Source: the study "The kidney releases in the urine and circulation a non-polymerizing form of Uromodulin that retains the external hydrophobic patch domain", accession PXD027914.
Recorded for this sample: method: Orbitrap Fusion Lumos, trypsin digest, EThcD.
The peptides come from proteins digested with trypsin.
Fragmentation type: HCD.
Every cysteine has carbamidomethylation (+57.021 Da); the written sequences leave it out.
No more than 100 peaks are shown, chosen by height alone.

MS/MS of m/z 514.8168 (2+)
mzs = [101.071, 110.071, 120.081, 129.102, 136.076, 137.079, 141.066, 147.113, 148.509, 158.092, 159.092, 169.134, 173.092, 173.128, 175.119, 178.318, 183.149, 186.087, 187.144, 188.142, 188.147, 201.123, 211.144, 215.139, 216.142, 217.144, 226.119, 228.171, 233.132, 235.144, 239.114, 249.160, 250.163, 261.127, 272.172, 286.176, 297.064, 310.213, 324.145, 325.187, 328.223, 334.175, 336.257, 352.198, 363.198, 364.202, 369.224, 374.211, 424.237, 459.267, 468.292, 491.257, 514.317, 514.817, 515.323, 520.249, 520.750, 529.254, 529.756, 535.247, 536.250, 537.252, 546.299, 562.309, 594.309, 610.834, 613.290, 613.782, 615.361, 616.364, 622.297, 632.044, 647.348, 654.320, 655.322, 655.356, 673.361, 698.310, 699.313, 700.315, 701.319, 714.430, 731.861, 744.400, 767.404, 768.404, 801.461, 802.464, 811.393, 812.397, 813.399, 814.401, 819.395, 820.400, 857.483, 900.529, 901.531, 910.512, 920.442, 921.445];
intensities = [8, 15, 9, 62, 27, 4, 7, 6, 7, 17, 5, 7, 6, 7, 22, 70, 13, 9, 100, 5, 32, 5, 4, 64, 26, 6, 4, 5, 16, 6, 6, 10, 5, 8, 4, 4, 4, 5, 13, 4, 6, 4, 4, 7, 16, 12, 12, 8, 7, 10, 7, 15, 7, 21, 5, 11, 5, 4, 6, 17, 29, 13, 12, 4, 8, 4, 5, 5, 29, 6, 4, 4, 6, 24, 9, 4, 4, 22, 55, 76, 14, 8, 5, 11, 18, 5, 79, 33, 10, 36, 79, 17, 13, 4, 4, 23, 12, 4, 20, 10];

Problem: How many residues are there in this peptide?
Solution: Number of residues: 9.

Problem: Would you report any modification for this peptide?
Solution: No reportable modification.

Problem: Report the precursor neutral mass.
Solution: Using (m/z − 1.00728) × 2, the mass is 1027.619 Da.

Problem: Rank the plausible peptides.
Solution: KVSVFVPPR [very high, 99%]

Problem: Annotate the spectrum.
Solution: y1 = 175.12 | y2 = 272.17 | y3 = 369.22 | y4 = 468.29 | y5 = 615.36 | y6 = 714.43 | y7 = 801.46 | y8 = 900.53 | b2 = 228.17 | y1-17 = 158.09 | y3-17 = 352.20 | b2-17 = 211.14 | precursor^2 = 514.82 | Imm-F = 120.08 | precursor^2+i = 515.32 | y5+i = 616.36 | y7+i = 802.46 | y8+i = 901.53

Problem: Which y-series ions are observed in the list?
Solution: y1, y2, y3, y4, y5, y6, y7 and y8.

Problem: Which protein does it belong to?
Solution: Immunoglobulin heavy constant mu (IGHM, P01871), residues 112 to 120; number of other genes with the same peptide: 1.

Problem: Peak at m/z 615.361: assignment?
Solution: m/z 615.361, ion y5, the last 5 residues (FVPPR), charge 1+.